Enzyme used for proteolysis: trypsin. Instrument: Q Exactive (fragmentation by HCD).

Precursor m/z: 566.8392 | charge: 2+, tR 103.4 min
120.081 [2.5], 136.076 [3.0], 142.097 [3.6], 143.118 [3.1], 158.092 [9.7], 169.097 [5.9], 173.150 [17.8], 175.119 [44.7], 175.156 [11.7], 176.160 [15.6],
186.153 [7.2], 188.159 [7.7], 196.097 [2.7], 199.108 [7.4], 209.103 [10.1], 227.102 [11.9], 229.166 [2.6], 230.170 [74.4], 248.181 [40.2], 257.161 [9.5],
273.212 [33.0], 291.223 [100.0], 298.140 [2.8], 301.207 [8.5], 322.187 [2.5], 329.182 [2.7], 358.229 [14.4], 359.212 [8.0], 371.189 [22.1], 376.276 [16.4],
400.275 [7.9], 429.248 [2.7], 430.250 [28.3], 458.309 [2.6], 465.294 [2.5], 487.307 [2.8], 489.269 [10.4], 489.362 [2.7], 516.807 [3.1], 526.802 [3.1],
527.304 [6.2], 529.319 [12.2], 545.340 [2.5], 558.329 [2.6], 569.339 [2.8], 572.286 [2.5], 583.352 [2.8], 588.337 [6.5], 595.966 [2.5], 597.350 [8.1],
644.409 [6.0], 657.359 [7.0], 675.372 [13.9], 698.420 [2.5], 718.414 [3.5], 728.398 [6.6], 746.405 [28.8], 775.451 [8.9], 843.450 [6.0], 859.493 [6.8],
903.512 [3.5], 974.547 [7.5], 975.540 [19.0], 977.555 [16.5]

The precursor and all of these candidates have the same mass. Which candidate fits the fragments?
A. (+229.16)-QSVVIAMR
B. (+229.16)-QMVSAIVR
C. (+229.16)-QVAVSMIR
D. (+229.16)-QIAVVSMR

Option B: (+229.16)-QMVSAIVR. Series b and y, matched ions: 3 for A, 11 for B, 3 for C and 3 for D.

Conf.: confident
Fragment assignments: 175.119 [y_1] | 458.309 [y_4] | 545.340 [y_5] | 644.409 [y_6] | 775.451 [y_7] | 358.229 [b_1] | 489.269 [b_2] | 588.337 [b_3] | 675.372 [b_4] | 746.405 [b_5] | 859.493 [b_6] | 158.092 [y_1-17] | 257.161 [y_2-17] | 657.359 [b_4-18] | 728.398 [b_5-18] | 718.414 [a_5] | 558.329 [p-17(2+)] | 230.170 [intact tag]